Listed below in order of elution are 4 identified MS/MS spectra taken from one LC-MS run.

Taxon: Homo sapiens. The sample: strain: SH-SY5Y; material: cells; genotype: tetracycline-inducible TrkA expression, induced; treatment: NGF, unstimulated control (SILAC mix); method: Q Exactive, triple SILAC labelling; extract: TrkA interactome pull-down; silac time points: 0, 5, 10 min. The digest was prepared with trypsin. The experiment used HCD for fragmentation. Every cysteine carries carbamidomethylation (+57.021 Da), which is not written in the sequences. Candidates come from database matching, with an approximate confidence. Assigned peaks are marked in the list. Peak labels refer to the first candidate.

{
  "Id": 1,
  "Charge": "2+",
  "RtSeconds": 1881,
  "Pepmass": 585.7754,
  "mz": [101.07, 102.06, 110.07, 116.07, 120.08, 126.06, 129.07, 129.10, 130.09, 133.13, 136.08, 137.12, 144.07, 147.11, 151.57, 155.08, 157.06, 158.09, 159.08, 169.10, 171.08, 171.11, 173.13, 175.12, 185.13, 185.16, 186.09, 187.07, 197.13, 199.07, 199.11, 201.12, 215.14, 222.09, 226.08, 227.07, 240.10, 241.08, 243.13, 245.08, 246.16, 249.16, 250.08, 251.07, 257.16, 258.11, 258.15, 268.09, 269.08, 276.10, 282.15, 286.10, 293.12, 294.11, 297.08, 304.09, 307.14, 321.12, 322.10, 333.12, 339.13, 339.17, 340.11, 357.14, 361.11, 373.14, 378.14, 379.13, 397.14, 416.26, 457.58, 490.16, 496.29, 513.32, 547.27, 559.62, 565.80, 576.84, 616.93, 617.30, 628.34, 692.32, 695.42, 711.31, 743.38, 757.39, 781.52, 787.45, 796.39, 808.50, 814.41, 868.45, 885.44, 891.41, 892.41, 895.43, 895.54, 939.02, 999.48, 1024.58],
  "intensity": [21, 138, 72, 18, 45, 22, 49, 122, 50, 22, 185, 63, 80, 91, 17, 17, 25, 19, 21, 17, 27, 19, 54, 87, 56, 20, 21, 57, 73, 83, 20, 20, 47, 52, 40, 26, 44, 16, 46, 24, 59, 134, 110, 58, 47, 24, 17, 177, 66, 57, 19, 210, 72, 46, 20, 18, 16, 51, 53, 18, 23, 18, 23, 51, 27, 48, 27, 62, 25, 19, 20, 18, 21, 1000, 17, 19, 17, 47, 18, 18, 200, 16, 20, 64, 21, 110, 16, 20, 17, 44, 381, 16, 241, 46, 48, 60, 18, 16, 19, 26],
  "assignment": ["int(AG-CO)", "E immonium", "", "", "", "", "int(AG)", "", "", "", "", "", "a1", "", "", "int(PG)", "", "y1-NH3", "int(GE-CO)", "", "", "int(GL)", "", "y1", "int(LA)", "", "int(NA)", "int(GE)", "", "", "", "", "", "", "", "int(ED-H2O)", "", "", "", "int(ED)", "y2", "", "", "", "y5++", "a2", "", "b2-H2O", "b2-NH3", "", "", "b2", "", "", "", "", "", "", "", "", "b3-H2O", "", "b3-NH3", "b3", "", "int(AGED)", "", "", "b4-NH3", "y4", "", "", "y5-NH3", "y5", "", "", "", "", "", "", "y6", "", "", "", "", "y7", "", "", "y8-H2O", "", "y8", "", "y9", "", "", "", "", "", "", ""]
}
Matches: {"(+42.01)-ENAGEDPGLAR": 0.99}

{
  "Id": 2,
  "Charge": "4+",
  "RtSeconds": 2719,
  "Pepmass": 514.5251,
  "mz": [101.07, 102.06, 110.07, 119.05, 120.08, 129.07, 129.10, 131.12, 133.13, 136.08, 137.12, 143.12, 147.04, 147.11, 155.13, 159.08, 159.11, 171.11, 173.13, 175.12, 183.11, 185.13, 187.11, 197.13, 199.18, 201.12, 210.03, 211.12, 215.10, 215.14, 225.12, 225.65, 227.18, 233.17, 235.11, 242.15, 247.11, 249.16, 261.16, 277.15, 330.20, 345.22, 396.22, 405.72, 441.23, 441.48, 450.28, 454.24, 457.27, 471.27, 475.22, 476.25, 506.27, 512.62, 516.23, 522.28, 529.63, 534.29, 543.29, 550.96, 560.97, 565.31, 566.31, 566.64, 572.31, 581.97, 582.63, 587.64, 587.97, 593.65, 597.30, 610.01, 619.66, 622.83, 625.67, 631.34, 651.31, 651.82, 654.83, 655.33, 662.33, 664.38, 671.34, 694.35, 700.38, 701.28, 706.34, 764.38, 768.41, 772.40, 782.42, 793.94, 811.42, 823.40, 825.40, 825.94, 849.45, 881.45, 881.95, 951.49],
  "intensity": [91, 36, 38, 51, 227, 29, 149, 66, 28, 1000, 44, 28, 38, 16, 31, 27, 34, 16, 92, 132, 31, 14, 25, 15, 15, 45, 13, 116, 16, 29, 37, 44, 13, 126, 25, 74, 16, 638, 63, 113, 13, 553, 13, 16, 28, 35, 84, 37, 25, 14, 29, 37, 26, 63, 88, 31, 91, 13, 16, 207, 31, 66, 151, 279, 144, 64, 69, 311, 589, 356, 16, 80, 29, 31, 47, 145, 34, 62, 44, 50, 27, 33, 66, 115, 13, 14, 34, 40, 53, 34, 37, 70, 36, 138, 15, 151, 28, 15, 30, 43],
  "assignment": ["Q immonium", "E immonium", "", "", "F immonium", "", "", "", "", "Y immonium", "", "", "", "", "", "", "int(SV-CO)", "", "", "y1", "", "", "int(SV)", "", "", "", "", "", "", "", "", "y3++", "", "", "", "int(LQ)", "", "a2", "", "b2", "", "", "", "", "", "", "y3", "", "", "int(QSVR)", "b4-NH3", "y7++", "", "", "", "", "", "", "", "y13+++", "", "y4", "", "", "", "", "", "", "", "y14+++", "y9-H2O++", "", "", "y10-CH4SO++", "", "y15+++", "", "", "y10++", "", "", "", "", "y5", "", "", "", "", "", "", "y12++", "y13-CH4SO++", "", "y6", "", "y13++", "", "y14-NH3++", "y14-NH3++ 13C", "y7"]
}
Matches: {"YLQSVRPLM(+15.99)KEEDFKR": 0.99}

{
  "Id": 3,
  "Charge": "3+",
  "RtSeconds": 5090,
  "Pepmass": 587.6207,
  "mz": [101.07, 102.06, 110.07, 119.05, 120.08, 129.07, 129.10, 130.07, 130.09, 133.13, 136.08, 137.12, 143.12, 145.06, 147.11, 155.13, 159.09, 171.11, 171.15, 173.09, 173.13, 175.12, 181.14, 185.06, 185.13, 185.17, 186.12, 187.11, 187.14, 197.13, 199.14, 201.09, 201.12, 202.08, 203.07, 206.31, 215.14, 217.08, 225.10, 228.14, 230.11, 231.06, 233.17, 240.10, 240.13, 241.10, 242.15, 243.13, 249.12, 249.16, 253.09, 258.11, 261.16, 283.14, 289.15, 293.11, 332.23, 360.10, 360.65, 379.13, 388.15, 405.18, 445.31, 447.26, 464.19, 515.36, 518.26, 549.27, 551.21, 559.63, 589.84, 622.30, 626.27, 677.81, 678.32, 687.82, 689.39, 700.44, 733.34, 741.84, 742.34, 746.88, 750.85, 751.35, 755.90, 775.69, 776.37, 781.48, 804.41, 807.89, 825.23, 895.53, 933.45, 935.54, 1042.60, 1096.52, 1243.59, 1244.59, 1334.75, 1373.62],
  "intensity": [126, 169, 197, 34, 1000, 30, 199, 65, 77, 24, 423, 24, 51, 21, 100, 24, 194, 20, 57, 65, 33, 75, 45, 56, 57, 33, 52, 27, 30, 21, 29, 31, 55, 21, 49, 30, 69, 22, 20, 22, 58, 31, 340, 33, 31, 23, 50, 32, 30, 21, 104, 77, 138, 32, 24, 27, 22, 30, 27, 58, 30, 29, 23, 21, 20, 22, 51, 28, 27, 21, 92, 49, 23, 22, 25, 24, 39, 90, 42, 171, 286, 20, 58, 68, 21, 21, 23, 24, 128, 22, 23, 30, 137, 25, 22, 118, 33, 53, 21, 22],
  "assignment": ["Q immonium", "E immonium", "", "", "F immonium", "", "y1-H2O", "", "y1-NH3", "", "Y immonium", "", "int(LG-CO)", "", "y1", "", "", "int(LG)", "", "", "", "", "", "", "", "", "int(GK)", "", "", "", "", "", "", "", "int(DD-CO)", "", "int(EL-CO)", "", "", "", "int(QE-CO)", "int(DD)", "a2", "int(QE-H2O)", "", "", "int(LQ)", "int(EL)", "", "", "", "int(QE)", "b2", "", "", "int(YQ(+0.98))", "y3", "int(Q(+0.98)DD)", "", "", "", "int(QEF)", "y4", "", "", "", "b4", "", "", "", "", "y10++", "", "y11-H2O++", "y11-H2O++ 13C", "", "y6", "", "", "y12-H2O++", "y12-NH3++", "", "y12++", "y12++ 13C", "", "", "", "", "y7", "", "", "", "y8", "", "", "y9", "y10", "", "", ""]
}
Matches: {"FLQEFYQ(+0.98)DDELGKK": 0.99}

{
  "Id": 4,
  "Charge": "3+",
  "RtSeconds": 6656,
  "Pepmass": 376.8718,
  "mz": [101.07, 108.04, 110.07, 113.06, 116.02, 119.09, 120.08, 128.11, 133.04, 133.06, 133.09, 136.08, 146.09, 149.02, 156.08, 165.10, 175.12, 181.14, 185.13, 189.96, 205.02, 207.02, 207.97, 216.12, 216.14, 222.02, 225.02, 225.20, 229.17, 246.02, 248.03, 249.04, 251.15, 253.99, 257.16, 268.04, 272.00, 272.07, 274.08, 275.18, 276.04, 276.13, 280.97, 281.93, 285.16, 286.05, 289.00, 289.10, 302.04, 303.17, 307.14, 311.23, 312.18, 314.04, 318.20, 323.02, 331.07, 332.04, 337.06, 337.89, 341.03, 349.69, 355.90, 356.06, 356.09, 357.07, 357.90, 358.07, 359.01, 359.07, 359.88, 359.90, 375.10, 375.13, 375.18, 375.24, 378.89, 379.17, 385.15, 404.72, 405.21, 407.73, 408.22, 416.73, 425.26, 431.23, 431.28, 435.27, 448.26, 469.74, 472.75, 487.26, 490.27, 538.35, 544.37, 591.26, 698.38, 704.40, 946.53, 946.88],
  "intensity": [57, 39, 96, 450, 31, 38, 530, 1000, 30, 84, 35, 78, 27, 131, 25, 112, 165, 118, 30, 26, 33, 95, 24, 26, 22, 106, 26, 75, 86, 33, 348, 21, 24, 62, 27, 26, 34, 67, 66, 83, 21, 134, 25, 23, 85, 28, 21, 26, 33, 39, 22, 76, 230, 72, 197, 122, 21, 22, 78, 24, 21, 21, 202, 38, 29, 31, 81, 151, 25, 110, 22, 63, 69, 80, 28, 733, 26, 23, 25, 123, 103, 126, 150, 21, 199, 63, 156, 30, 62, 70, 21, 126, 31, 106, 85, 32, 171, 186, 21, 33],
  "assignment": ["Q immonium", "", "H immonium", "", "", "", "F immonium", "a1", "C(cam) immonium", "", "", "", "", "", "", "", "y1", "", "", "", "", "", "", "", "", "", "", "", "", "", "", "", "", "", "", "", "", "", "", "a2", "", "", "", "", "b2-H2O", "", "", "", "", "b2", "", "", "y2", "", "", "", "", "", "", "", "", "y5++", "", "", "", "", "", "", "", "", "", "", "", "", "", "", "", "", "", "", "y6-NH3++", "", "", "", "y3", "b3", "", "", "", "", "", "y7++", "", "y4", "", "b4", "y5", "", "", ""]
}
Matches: {"(+42.01)-LFQCLLHR": 0.99}